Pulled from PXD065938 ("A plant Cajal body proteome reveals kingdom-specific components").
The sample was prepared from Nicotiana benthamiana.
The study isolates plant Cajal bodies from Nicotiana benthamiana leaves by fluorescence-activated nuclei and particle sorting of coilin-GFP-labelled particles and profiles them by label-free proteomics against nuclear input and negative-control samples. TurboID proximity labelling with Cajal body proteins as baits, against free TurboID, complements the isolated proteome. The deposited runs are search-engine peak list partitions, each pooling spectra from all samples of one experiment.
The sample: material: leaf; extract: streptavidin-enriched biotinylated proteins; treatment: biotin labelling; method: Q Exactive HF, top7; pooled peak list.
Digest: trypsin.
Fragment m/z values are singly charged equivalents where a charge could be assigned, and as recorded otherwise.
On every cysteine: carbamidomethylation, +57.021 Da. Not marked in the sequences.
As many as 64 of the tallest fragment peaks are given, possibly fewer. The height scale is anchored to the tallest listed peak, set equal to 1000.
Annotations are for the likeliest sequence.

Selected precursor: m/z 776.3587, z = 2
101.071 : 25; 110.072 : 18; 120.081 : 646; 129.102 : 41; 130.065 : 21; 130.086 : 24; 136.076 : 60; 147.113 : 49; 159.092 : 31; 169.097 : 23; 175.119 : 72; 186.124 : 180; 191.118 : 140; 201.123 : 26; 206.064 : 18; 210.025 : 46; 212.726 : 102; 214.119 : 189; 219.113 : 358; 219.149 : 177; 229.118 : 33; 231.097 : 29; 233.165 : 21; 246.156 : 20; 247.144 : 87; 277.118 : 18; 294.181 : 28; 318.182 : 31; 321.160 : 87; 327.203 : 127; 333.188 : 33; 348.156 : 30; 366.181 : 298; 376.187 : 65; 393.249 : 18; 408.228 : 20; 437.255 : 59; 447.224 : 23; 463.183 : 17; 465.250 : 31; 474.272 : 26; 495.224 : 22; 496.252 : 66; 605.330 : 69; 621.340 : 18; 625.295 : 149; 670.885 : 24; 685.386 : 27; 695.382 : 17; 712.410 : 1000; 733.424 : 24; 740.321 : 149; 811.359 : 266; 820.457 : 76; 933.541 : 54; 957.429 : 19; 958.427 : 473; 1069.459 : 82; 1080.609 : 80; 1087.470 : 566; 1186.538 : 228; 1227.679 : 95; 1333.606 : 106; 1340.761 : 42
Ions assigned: 175.119 = y1+ +R, 246.156 = y2+ +A, 333.188 = y3+ +S, 496.252 = y4+ +Y, 625.295 = y5+ +E, 740.321 = y6+ +D, 811.359 = y7+ +A, 958.427 = y8+ +F, 1087.470 = y9+ +E, 1186.538 = y10+ +V, 1333.606 = y11+ +F, 219.113 = b2+ +FA, 366.181 = b3+ +F, 465.250 = b4+ +V, 1069.459 = y9-H2O+, 191.118 = a2+, 437.255 = a4+, 201.123 = int VE-CO, 219.149 = int FV-CO, 229.118 = int VE, 247.144 = int FV, 277.118 = int EF, 318.182 = int AFV, 348.156 = int EFA, 376.187 = int FVE, 447.224 = int AFVE, 463.183 = int EFAD, 120.081 = imm(F), 136.076 = imm(Y)
Interpretation: FAFVEFADEYSAR
How sure: near certain
Next best: none
PTMs: none
Calculated mass: 1550.7042 Da
Error: -0.8 ppm
Share of listed intensity explained: 62%
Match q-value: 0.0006
Observed mass: 1550.703 Da
Residues whose order the peaks leave open: F1-A2